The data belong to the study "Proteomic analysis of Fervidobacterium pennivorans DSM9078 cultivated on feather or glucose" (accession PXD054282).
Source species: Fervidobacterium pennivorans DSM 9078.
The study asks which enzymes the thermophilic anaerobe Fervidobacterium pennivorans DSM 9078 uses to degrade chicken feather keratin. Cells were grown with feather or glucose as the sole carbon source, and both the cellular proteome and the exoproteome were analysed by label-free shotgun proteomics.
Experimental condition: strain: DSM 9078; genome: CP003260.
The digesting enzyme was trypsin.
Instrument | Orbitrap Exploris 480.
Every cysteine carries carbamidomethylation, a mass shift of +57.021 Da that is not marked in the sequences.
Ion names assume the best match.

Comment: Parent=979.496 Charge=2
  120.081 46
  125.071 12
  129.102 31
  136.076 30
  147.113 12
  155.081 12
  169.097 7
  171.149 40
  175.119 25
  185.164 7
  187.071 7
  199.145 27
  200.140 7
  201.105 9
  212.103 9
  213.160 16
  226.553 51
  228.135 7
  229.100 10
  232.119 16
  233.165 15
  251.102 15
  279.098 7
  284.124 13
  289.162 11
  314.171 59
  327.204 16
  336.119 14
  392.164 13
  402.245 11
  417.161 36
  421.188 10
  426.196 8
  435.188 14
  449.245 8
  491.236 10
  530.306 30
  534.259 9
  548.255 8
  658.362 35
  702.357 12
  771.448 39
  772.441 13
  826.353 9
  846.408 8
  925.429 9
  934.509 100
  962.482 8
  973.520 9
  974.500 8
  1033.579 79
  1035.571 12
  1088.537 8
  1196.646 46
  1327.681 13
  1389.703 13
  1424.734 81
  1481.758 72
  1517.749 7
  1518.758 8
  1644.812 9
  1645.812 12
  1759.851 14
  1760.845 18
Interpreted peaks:
934.51  y8
1424.73  y12
1033.58  y9
1481.76  y13
314.17  b3
1196.65  y10
171.15  a2
771.45  y7
658.36  y6
530.31  y5
136.08  imm. Y
199.15  b2
175.12  y1
1760.85  y15 isotope
251.10  int. DY-CO
336.12  int. DYG
1759.85  y15
435.19  int. VDYG
392.16  int. PMY
1327.68  y11
155.08  int. GP
1645.81  y14 isotope
289.16  y2
402.25  y3
491.24  int. PMYV
229.10  int. PM
1644.81  y14
201.11  int. PM-CO
534.26  b5
279.10  int. DY
200.14  int. IN-CO
228.14  int. IN
Peptide: VVDYGPMYVYLQGAINR
Match confidence: confident
PTMs: none
Chemical formula: C90H136N22O25S
Monoisotopic mass: 1956.9768 Da
Backbone bonds with an ion: 14 of 16
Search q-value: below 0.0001
From protein: Periplasmic protein involved in polysaccharide export (Ferpe_0100, H9U9R9)
Order not fixed by the main ion series: G13-A14